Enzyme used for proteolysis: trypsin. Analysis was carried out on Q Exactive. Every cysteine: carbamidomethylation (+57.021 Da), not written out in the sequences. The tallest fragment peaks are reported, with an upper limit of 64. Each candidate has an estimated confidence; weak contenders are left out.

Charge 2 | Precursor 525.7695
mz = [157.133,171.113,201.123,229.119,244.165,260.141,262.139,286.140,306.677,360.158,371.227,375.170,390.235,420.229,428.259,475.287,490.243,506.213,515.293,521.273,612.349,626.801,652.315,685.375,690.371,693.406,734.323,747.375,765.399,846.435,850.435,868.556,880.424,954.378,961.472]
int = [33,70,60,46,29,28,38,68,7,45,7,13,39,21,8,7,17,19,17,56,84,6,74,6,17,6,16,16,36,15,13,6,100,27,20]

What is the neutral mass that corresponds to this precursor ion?
Mass (neutral) 1049.524 Da, computed as (m/z − 1.00728) × 2.

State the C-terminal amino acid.
K = lysine.

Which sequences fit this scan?
AVDIMMKDK
How sure: confident

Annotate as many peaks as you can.
262.14: y2
390.24: y3
521.27: y4
652.32: y5
765.40: y6
880.42: y7
171.11: b2
286.14: b3
201.12: internal DI-CO
229.12: internal DI
260.14: internal MK
360.16: internal DIM
375.17: internal MKD
506.21: internal MMKD